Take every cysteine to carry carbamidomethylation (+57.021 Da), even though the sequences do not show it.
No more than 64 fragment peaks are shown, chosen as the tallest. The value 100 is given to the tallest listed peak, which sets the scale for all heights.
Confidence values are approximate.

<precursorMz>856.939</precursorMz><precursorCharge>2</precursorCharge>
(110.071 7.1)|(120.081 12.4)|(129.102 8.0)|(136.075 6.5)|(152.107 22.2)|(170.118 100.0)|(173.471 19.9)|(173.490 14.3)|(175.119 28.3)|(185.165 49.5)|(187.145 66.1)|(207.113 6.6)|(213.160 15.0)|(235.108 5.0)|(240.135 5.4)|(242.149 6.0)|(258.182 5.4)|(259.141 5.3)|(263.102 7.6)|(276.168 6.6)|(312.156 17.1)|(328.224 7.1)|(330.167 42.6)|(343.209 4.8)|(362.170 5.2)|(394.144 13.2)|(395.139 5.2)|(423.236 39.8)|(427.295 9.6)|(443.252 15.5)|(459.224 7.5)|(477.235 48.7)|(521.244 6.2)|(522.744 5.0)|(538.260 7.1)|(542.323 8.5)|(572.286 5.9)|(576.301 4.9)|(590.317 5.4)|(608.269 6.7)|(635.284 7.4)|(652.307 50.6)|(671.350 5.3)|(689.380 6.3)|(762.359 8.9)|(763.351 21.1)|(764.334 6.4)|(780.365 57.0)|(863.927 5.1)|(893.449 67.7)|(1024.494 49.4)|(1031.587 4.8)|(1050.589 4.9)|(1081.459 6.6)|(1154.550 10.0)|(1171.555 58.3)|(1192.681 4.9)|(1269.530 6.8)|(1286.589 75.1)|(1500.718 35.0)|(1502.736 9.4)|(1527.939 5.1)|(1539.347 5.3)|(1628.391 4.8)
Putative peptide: VIK(hib)DFMIQGGDFTR, probability 0.90
Mods: hydroxyisobutyrylation on K3; Chemical formula: C77H121N19O23S; Calculated mass: 1711.8603 Da; Intensity explained: 64%; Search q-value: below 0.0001; Protein's organism: Mus musculus; Neutral mass: 1711.863 Da; Residues the ladder does not order: V1-I2
Explained peaks: 120.081 is imm F | 175.119 is y1 | 185.165 is a2 | 213.160 is b2 | 235.108 is internal DF-28 | 242.149 is internal IQ | 259.141 is y2-17 | 263.102 is internal DF | 276.168 is y2 | 328.224 is internal IK(hib) | 330.167 is internal K(hib)D | 394.144 is internal DFM | 423.236 is y3 | 427.295 is b3 | 443.252 is internal IK(hib)D | 477.235 is internal K(hib)DF | 521.244 is y4-17 | 538.260 is y4 | 542.323 is b4 | 590.317 is internal IK(hib)DF | 635.284 is y6-17 | 652.307 is y6 | 689.380 is b5 | 762.359 is y7-18 | 780.365 is y7 | 893.449 is y8 | 1024.494 is y9 | 1171.555 is y10 | 1286.589 is y11 | 1500.718 is y12

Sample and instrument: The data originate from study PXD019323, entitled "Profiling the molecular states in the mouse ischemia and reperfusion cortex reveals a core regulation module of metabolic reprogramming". The sample analysed here came from Mus musculus. The proteins underwent trypsin digestion. The instrument in this experiment was Q Exactive Plus; ions were fragmented by HCD.